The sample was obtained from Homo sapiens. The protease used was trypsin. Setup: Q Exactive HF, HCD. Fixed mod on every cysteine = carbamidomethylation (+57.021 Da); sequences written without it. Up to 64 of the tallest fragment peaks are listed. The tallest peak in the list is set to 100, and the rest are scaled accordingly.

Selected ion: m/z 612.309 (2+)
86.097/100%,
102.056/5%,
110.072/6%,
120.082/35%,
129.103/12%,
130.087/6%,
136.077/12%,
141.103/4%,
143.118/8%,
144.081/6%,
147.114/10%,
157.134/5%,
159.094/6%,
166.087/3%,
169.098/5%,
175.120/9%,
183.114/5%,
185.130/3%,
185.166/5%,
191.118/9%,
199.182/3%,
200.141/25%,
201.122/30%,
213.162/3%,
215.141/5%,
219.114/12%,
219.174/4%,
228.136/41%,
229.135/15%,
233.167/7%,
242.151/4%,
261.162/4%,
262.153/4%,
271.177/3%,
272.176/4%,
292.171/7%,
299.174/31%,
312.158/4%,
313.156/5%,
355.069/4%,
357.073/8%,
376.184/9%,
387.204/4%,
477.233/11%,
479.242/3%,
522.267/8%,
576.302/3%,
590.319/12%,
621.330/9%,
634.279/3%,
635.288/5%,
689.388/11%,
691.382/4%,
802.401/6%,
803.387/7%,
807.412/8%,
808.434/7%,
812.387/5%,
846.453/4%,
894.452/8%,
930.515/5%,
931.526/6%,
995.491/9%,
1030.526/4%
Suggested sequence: DLTSWVTE[Methyl]MK
Estimated confidence: 40%
Close rivals: anything else - 60%
Measured neutral mass: 1222.603 Da
Explained peaks: 86.097 imm L/I | 129.103 y1-H2O | 130.087 y1-NH3 | 147.114 y1 | 159.094 imm W | 201.122 a2 | 312.158 b3-H2O | 387.204 WVT internal | 522.267 y4 | 621.330 y5 | 803.387 b7 | 807.412 y6 | 894.452 y7 | 995.491 y8